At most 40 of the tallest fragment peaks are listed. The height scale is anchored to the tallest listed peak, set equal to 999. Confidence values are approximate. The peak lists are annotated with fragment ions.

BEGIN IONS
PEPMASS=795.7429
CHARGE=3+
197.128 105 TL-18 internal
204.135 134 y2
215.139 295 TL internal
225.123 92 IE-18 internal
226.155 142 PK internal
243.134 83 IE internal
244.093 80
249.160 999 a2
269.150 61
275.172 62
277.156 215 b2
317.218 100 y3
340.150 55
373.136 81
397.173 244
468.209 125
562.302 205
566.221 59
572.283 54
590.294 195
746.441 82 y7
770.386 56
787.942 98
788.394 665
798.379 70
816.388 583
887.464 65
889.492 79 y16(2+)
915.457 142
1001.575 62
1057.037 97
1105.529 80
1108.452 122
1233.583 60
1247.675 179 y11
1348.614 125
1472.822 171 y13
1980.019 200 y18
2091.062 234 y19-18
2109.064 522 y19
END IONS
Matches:
#1 YIESDGFTPKPAFWTNTLLGK, very likely, 90%
Mods: none
Molecular formula: C113H165N25O32
Error: +0.7 ppm
Species: Nitrososphaera viennensis

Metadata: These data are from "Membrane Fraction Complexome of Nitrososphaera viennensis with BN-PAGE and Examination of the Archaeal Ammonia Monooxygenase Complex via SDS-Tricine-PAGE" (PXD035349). Biological source: Nitrososphaera viennensis EN76. Sample details: strain: EN76; material: membrane fraction; medium: freshwater medium with ammonium chloride and pyruvate; setting: continuous bioreactor culture; extract: n-dodecyl-beta-D-maltoside solubilised membrane proteins, gel bands. Proteolytic enzyme: trypsin. Note that the instrument was Q Exactive HF. Where isotope peaks gave a fragment's charge, it was converted to its singly charged m/z.